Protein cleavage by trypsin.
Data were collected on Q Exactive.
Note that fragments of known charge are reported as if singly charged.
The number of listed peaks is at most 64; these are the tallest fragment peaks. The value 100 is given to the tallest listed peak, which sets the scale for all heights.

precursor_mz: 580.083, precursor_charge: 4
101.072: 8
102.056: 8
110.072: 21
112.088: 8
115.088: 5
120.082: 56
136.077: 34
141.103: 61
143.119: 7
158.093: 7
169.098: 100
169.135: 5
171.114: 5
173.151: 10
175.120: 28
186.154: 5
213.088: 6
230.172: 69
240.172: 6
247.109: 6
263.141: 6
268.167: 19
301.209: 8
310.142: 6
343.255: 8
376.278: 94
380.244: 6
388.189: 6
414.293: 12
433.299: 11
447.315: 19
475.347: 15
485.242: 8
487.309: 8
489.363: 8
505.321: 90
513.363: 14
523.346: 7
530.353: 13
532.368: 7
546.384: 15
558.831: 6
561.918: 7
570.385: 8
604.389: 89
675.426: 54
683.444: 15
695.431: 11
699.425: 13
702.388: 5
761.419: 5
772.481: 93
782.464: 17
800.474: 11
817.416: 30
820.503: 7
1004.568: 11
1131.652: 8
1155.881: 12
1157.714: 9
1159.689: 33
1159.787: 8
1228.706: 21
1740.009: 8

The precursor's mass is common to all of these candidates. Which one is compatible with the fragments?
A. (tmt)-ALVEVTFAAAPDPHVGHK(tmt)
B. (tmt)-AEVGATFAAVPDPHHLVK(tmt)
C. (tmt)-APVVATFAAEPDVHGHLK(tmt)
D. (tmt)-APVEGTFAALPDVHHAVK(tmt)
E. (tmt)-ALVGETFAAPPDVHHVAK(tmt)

Best fit: E
Count of matched b and y ions: 5 for A, 3 for B, 6 for C, 7 for D and 13 for E.

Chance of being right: 0.99
Assigned peaks: imm E (102.056), imm H (110.072), imm F (120.082), tag ion (230.172), b1 (301.209), int(PPD) (310.142), y1 (376.278), b2 (414.293), y2 (447.315), b3 (513.363), y3 (546.384), b4 (570.385), y4 (683.444), b5 (699.425), a6 (772.481), b6-H2O (782.464), b6 (800.474), y5 (820.503), y8 (1131.652), y9 (1228.706)